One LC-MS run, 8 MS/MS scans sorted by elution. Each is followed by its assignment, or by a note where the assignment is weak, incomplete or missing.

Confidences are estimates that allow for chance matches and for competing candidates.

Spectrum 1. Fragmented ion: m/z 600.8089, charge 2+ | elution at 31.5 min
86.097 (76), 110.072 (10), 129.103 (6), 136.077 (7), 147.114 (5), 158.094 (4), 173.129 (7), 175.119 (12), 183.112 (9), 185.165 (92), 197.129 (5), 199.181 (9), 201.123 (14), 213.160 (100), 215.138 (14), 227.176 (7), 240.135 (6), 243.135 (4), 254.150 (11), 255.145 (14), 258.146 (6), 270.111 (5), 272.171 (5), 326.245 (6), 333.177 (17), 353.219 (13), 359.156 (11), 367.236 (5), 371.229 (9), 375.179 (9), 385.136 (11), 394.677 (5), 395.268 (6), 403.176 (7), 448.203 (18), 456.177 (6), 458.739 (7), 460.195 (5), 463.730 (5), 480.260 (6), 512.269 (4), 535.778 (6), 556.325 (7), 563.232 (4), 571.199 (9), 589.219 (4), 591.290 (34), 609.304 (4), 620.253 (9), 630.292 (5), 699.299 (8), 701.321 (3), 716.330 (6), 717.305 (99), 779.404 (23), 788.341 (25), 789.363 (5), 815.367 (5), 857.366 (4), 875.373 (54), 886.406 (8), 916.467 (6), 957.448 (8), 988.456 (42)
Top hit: VLISAPGDN(+0.98)ADK
Confidence in the match: confident, 99%
Interpreted peaks: 147.114 is y1+; 333.177 is y3+; 448.203 is y4+; 563.232 is y5+; 620.253 is y6+; 717.305 is y7+; 359.156 is y7++; 788.341 is y8+; 394.677 is y8++; 875.373 is y9+; 988.456 is y10+; 213.160 is b2+; 326.245 is b3+; 129.103 is y1-H2O+; 699.299 is y7-H2O+; 857.366 is y9-H2O+; 395.268 is b4-H2O+; 185.165 is a2+; 173.129 is int. IS-CO; 183.112 is int. IS-H2O; 199.181 is int. LI-CO; 201.123 is int. IS; 227.176 is int. LI; 270.111 is int. PGD; 385.136 is int. PGDN(+0.98); 571.199 is int. PGDN(+0.98)AD; 86.097 is L/I immonium

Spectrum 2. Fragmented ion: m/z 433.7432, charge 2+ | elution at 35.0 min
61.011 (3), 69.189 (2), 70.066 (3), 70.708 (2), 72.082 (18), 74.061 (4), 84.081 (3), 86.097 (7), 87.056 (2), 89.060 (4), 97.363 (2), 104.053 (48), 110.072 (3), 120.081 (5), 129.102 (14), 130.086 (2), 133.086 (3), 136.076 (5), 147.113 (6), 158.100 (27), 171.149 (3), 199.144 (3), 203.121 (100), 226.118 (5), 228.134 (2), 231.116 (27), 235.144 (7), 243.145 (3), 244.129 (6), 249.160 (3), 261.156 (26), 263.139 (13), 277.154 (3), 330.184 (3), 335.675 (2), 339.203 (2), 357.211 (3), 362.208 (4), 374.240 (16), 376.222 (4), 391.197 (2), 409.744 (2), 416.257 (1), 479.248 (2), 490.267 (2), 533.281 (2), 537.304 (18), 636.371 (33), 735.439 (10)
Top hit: MVVYLNK
Confidence in the match: confident, 99%
Interpreted peaks: 147.113 is y1+; 261.156 is y2+; 374.240 is y3+; 537.304 is y4+; 636.371 is y5+; 735.439 is y6+; 231.116 is b2+; 330.184 is b3+; 129.102 is y1-H2O+; 130.086 is y1-NH3+; 243.145 is y2-H2O+; 244.129 is y2-NH3+; 357.211 is y3-NH3+; 203.121 is a2+; 171.149 is int. VV-CO; 199.144 is int. VV; 228.134 is int. LN; 235.144 is int. VY-CO; 249.160 is int. YL-CO; 263.139 is int. VY; 277.154 is int. YL; 362.208 is int. VVY; 376.222 is int. VYL; 391.197 is int. YLN; 490.267 is int. VYLN; 72.082 is V immonium; 84.081 is K-NH3 immonium; 86.097 is L/I immonium; 87.056 is N immonium; 104.053 is M immonium; 136.076 is Y immonium

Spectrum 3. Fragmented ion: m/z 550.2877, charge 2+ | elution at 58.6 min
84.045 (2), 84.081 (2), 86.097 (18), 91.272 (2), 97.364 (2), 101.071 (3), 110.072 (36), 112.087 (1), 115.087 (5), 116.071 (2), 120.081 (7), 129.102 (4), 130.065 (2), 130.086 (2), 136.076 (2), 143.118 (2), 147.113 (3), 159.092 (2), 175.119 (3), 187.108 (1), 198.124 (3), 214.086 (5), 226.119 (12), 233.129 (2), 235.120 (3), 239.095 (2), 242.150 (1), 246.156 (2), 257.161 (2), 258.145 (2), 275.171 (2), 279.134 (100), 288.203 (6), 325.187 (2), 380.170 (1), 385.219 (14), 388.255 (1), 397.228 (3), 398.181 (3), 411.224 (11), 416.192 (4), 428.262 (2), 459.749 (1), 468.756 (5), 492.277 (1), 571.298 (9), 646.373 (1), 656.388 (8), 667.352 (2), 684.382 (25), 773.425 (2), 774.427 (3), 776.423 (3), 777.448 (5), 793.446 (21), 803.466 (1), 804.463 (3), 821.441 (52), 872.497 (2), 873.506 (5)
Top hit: RLDWIHPY
Confidence in the match: fairly confident, 95%
Interpreted peaks: 279.134 is y2+; 416.192 is y3+; 385.219 is b3+; 571.298 is b4+; 684.382 is b5+; 821.441 is b6+; 411.224 is b6++; 459.749 is b7++; 398.181 is y3-H2O+; 667.352 is b5-NH3+; 656.388 is a5+; 793.446 is a6+; 235.120 is int. HP; 86.097 is L/I immonium; 110.072 is H immonium; 112.087 is R-NH3 immonium; 136.076 is Y immonium; 159.092 is W immonium

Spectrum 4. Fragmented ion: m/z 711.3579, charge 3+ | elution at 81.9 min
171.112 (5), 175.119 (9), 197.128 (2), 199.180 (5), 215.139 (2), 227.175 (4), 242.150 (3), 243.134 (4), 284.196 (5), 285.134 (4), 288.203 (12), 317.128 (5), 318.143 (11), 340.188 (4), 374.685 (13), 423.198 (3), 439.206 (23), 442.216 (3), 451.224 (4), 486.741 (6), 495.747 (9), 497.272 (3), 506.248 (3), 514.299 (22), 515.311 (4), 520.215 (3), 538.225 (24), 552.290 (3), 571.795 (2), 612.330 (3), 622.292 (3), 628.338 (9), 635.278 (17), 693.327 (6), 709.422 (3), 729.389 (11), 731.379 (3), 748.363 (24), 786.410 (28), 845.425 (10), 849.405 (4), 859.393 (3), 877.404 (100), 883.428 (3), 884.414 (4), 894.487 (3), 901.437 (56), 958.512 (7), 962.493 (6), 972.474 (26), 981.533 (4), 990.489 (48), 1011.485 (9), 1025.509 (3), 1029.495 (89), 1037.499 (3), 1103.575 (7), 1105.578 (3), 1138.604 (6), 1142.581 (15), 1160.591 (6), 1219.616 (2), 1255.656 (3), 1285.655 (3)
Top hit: HGIDDPLEILGAN(+0.98)GTNPELR
Confidence in the match: confident, 99%
Interpreted peaks: 175.119 is y1+; 288.203 is y2+; 514.299 is y4+; 628.338 is y5+; 729.389 is y6+; 786.410 is y7+; 901.437 is y8+; 451.224 is y8++; 972.474 is y9+; 486.741 is y9++; 1029.495 is y10+; 1142.581 is y11+; 571.795 is y11++; 1255.656 is y12+; 423.198 is b4+; 538.225 is b5+; 635.278 is b6+; 318.143 is b6++; 748.363 is b7+; 374.685 is b7++; 877.404 is b8+; 439.206 is b8++; 990.489 is b9+; 495.747 is b9++; 1103.575 is b10+; 552.290 is b10++; 1160.591 is b11+; 497.272 is y4-NH3+; 883.428 is y8-H2O+; 884.414 is y8-NH3+; 442.216 is y8-H2O++; 1011.485 is y10-H2O+; 506.248 is y10-H2O++; 520.215 is b5-H2O+; 859.393 is b8-H2O+; 849.405 is b17-H2O++; 962.493 is a9+; 171.112 is int. GI; 199.180 is int. IL-CO; 215.139 is int. LE-CO; 227.175 is int. IL; 242.150 is int. LGA; 243.134 is int. LE; 284.196 is int. ILG; 340.188 is int. PLE

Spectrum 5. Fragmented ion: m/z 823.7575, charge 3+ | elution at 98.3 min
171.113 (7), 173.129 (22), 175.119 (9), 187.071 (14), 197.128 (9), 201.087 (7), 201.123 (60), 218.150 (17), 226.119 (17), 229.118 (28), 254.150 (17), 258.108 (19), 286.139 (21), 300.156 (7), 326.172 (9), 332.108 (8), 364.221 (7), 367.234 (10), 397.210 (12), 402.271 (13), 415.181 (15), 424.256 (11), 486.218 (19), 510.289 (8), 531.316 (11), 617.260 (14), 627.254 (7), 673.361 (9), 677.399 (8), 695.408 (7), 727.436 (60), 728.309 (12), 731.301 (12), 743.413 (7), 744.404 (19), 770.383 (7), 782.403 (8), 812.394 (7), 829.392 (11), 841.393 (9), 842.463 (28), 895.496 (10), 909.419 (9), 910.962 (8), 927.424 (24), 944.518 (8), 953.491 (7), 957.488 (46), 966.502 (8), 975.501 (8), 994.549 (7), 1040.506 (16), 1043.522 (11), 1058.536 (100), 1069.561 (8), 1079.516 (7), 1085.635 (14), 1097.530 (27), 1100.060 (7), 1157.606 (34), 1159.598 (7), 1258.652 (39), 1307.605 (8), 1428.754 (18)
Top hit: DLGEAMGGPVLGITVTDDPVEAIAK as its M+1 isotope
Confidence in the match: confident, 99%
Interpreted peaks: 218.150 is y2+; 402.271 is y4+; 531.316 is y5+; 727.436 is y7+; 364.221 is y7++; 842.463 is y8+; 957.488 is y9+; 1058.536 is y10+; 1157.606 is y11+; 1258.652 is y12+; 1428.754 is y14+; 229.118 is b2+; 286.139 is b3+; 415.181 is b4+; 486.218 is b5+; 617.260 is b6+; 731.301 is b8+; 927.424 is b10+; 1040.506 is b11+; 1097.530 is b12+; 909.419 is b10-H2O+; 1079.516 is b12-H2O+; 201.123 is a2+; 171.113 is int. LG; 187.071 is int. GE; 197.128 is int. PV; 201.087 is int. EA; 254.150 is int. GPV; 258.108 is int. GEA; 300.156 is int. LGE; 326.172 is int. PVE; 332.108 is int. TDD; 367.234 is int. GPVL; 397.210 is int. PVEA; 510.289 is int. PVEAI

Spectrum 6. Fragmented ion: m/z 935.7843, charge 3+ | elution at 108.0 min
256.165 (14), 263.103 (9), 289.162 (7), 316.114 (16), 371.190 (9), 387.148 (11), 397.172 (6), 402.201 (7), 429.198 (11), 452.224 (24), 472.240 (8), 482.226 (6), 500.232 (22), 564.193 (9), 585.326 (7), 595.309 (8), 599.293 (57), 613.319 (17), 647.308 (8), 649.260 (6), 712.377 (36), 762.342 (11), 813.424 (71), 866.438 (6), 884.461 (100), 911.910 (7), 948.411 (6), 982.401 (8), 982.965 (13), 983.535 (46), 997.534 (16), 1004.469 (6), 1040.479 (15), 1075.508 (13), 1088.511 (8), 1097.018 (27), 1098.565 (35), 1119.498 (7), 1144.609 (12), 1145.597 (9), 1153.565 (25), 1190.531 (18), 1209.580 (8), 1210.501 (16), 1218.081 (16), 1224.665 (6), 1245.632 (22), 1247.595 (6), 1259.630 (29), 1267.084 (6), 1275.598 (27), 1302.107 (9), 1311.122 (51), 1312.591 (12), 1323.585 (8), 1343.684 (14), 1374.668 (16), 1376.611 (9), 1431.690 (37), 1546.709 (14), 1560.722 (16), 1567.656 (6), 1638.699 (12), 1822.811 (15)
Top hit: AIADEILDRFDN(+0.98)GEFDVATLFYNR
Confidence in the match: confident, 98%
Interpreted peaks: 289.162 is y2+; 452.224 is y3+; 599.293 is y4+; 712.377 is y5+; 813.424 is y6+; 884.461 is y7+; 983.535 is y8+; 1098.565 is y9+; 1245.632 is y10+; 1546.709 is y13+; 982.965 is y16++; 1040.479 is y17++; 1097.018 is y18++; 1153.565 is y19++; 1218.081 is y20++; 1275.598 is y21++; 1311.122 is y22++; 256.165 is b3+; 371.190 is b4+; 500.232 is b5+; 613.319 is b6+; 997.534 is b9+; 1144.609 is b10+; 1259.630 is b11+; 1374.668 is b12+; 1431.690 is b13+; 1560.722 is b14+; 1822.811 is b16+; 911.910 is b16++; 866.438 is y7-H2O+; 1088.511 is y18-NH3++; 1209.580 is y20-NH3++; 1267.084 is y21-NH3++; 1302.107 is y22-H2O++; 482.226 is b5-H2O+; 595.309 is b6-H2O+; 472.240 is a5+; 585.326 is a6+; 263.103 is int. FD; 316.114 is int. ADE; 429.198 is int. IADE

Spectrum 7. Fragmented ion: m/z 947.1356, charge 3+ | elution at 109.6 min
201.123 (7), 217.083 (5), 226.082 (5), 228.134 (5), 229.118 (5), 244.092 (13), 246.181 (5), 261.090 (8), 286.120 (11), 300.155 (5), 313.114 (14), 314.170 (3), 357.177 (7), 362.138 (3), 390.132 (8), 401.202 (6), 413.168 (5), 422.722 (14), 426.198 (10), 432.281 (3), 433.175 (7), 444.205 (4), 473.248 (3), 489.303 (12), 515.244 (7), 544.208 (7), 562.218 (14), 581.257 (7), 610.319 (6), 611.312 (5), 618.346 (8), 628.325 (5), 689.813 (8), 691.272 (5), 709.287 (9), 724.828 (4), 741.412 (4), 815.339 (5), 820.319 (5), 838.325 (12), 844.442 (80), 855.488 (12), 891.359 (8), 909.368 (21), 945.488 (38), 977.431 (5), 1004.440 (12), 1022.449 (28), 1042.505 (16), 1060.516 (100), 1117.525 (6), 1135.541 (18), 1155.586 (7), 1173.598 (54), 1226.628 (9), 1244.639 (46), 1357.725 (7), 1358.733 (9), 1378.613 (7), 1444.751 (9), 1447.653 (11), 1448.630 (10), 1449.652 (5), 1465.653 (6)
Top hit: ATMEEFEALLNESLAIDTP(+15.99)EEGSVVK as its M+1 isotope
Confidence in the match: leaning, 80%
Lower-ranked matches: ATM(+15.99)EEFEALLNESLAIDTPEEGSVVK as its M+1 isotope (doubtful, 5%)
The doubt is over which residue is modified.
Interpreted peaks, taking the likeliest candidate: 246.181 is y2+; 432.281 is y4+; 489.303 is y5+; 618.346 is y6+; 433.175 is b4+; 562.218 is b5+; 709.287 is b6+; 838.325 is b7+; 909.368 is b8+; 1022.449 is b9+; 1135.541 is b10+; 1378.613 is b12+; 1465.653 is b13+; 286.120 is b3-H2O+; 544.208 is b5-H2O+; 691.272 is b6-H2O+; 820.319 is b7-H2O+; 891.359 is b8-H2O+; 1004.440 is b9-H2O+; 1117.525 is b10-H2O+; 1447.653 is b13-H2O+; 1448.630 is b13-NH3+; 300.155 is int. AID; 314.170 is int. EAL; 357.177 is int. LNE; 362.138 is int. TME; 390.132 is int. MEE; 401.202 is int. ESLA; 444.205 is int. LNES

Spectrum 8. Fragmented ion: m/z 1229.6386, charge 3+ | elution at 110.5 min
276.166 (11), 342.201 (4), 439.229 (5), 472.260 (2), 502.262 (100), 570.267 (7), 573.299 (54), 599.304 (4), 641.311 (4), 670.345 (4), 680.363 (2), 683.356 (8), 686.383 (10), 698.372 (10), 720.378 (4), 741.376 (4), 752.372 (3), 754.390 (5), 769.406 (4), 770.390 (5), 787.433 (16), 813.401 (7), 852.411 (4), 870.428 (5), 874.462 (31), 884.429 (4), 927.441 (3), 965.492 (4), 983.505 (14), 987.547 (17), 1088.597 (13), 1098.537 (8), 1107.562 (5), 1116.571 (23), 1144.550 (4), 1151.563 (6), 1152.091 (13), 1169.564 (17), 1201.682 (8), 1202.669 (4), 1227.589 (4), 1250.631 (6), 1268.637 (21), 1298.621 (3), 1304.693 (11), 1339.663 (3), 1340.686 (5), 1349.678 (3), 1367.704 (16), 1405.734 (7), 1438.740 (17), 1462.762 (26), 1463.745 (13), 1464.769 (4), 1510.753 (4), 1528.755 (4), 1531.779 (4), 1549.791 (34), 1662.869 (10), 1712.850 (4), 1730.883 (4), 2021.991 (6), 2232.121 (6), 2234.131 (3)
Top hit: ELVEQVDGLDAVVAPIGGGGM[+15.9949]ISGTCLTLSTLAPETR as its M+1 isotope
Confidence in the match: tentative, 55%
Lower-ranked matches: ELVEQVDGLDAVVAP[+15.9949]IGGGGMISGTCLTLSTLAPETR as its M+1 isotope (doubtful, 35%)
The doubt is over which residue is modified.
Interpreted peaks, taking the likeliest candidate: 276.166 is y2+; 502.262 is y4+; 573.299 is y5+; 686.383 is y6+; 787.433 is y7+; 874.462 is y8+; 987.547 is y9+; 1088.597 is y10+; 1201.682 is y11+; 1304.693 is y12+; 1405.734 is y13+; 1462.762 is y14+; 1549.791 is y15+; 1662.869 is y16+; 342.201 is b3+; 599.304 is b5+; 698.372 is b6+; 813.401 is b7+; 870.428 is b8+; 983.505 is b9+; 1098.537 is b10+; 1169.564 is b11+; 1268.637 is b12+; 1367.704 is b13+; 1438.740 is b14+; 1531.779 is y15-H2O+; 680.363 is b6-H2O+; 852.411 is b8-H2O+; 965.492 is b9-H2O+; 1151.563 is b11-H2O+; 1250.631 is b12-H2O+; 439.229 is int. PIGGGG

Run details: The sample comes from Paracoccus denitrificans SD1. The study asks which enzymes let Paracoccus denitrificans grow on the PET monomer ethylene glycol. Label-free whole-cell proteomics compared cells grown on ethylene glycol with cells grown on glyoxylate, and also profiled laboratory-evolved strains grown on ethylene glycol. Sample details: material: cells. Digested with trypsin. Acquisition: HCD on Orbitrap Exploris 480.